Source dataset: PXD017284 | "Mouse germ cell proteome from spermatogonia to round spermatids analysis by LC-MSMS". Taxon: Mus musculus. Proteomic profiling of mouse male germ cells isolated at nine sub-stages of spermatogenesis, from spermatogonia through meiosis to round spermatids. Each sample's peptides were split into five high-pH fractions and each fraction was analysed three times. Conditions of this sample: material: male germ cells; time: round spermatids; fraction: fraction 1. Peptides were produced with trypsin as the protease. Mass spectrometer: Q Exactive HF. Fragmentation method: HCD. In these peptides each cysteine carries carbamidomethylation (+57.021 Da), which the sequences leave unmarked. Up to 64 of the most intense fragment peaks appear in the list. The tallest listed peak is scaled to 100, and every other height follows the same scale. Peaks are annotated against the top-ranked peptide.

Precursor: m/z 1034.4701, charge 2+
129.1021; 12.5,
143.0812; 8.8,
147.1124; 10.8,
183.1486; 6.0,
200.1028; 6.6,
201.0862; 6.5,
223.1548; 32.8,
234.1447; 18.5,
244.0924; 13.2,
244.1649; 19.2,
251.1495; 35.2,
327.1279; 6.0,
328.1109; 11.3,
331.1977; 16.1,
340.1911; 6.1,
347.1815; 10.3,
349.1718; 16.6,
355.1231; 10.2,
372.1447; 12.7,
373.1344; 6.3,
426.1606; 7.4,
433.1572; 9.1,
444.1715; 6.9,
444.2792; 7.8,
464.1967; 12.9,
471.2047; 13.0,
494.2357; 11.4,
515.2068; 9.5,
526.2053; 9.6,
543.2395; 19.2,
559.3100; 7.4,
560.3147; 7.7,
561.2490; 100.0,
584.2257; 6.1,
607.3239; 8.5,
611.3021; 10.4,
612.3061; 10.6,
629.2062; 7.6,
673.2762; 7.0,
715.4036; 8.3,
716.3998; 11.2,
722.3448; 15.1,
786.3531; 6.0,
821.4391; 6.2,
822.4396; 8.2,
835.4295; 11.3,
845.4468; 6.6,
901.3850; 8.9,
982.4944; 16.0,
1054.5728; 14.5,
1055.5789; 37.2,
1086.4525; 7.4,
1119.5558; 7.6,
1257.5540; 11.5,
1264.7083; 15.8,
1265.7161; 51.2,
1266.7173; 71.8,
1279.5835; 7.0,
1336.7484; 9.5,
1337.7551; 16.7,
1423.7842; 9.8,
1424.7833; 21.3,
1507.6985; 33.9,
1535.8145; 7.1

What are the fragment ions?
y1-H2O	129.1021
y1	147.1124
a2	223.1548
y2	234.1447
b2	251.1495
internal DPN[Deamidated]	328.1109
b3-H2O	347.1815
y3	349.1718
y4	464.1967
b4	494.2357
internal HCID	526.2053
y5-H2O	543.2395
y5	561.2490
b5	607.3239
b6	722.3448
b7	835.4295
b8	982.4944
y9	1086.4525
b9	1119.5558
b10	1279.5835
b12	1507.6985

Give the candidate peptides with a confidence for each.
HLNEIDLFHCIDPN[Deamidated]DSK - 99%

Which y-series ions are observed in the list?
y1, y2, y3, y4, y5 and y9.